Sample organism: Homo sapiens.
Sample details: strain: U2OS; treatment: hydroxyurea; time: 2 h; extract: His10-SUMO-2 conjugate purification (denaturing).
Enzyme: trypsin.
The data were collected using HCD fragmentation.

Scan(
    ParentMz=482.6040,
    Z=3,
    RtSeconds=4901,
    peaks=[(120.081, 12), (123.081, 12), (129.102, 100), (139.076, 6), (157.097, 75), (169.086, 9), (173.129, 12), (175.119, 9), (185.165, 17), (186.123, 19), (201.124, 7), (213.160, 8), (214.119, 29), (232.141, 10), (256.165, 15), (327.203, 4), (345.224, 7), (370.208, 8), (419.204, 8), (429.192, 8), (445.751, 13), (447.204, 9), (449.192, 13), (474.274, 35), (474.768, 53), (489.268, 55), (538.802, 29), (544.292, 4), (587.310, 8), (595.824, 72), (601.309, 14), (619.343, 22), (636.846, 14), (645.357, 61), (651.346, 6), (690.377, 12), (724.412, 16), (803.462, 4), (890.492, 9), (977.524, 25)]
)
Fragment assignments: 175.119 -> y1 +R | 232.141 -> y2 +G | 345.224 -> y3 +L | 619.343 -> y5 +HH | 690.377 -> y6 +A | 803.462 -> y7 +L | 890.492 -> y8 +S | 445.751 -> y8^2 | 977.524 -> y9 +S | 489.268 -> y9^2 | 538.802 -> y10^2 +V | 595.824 -> y11^2 +N | 645.357 -> y12^2 +V | 157.097 -> b1 +[+43.0058]-I | 256.165 -> b2 +V | 370.208 -> b3 +N | 587.310 -> y11-NH3^2 | 636.846 -> y12-NH3^2 | 129.102 -> a1 | 173.129 -> internal-SL-CO | 186.123 -> internal-VN-CO | 201.124 -> internal-SL | 214.119 -> internal-VN
Peptide: [+43.0058]-IVNVSSLAHHLGR 99%
Chemical formula: C62H104N22O18; Explained intensity: 73%; Precursor neutral mass: 1444.790 Da; Residues whose order the peaks leave open: none